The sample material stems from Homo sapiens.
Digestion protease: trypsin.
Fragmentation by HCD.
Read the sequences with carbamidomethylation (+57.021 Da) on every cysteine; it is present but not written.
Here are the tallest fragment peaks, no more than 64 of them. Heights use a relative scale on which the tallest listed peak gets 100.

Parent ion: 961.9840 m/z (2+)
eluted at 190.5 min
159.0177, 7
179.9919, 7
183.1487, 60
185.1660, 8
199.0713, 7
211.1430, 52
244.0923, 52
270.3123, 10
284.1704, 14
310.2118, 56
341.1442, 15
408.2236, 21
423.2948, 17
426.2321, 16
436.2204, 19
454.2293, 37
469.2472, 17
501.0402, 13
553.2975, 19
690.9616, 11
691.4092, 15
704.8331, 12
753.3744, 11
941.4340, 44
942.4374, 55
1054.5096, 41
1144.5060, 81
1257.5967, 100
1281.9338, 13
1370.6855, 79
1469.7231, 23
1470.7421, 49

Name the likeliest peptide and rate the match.
ENPIVLLSDFYYGQHK
Match confidence: very strong

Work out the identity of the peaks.
int(PI-CO) (183.1487), int(PI) (211.1430), b2 (244.0923), y2 (284.1704), int(PIV) (310.2118), b3 (341.1442), int(PIVL) (423.2948), a4 (426.2321), b4-H2O (436.2204), b4 (454.2293), y4 (469.2472), b5 (553.2975), y7 (942.4374), y9 (1144.5060), y10 (1257.5967), y11 (1370.6855), y12 (1469.7231)

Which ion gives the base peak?
For m/z 1257.5967, the assignment is y10: the last 10 residues (LSDFYYGQHK), charge 1+.

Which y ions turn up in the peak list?
y2, y4, y7, y9, y10, y11 and y12.

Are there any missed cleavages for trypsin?
None were missed.

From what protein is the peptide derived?
Zinc finger protein 280A (ZNF280A, P59817), residues 270 to 285; it is shared, with other genes numbering 1.